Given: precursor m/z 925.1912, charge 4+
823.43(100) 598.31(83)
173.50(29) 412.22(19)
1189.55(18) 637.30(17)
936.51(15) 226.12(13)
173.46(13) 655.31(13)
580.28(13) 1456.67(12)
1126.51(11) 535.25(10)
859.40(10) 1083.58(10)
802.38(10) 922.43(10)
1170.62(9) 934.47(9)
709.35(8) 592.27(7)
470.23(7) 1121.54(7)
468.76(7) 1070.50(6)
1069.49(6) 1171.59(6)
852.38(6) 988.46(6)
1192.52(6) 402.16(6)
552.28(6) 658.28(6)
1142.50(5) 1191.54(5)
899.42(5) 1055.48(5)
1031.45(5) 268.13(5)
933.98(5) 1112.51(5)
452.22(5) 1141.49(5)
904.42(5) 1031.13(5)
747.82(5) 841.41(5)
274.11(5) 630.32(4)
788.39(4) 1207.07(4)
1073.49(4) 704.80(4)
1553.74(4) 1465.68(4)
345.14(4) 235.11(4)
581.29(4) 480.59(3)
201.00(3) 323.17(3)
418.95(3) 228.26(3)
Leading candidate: TGDAGPVGPP[Oxidation]GP[Oxidation]PGP[Oxidation]PGPP[Oxidation]GPPSGGFDFSFLPQPPQEK - very low; or TGDAGPVGP[Oxidation]PGPP[Oxidation]GP[Oxidation]PGPP[Oxidation]GPPSGGFDFSFLPQPPQEK - very low; or TGDAGPVGP[Oxidation]PGP[Oxidation]PGPP[Oxidation]GPP[Oxidation]GPPSGGFDFSFLPQPPQEK - very low
Too few site-determining ions to place the modification firmly.
Identified fragments for the leading candidate: y5 = 598.31; y7 = 823.43; y7++ = 412.22; y8 = 936.51; y8++ = 468.76; y9 = 1083.58; y10 = 1170.62; y21++ = 1121.54; b3 = 274.11; b4 = 345.14; b5 = 402.16; b8 = 655.31; b11 = 922.43; b14 = 1189.55; b17 = 1456.67; b18 = 1553.74; y5-NH3 = 581.29; y6-NH3 = 709.35; b7-H2O = 580.28; b8-H2O = 637.30; b11-H2O = 904.42; int PQ = 226.12; int FS = 235.11; int GPP[Oxidation] = 268.13; int PQP = 323.17; int PPQE = 452.22; int PP[Oxidation]GP[Oxidation]PG = 535.25

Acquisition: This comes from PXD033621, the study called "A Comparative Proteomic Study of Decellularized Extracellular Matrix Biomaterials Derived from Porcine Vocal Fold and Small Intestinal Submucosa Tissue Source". Sample origin: Sus scrofa. Vocal fold dECM made by NaCl lysis, nuclease and isopropanol washes, then cryomilling. Lysates run as a single stacking gel band, reduced with DTT, alkylated with iodoacetic acid, trypsin digested. Nano-LC C18 3 h gradient, Orbitrap Fusion, HCD top speed. Sample details: material: vocal fold; treatment: native (not decellularized). Proteolysis: trypsin. Analysis was carried out on Orbitrap Fusion.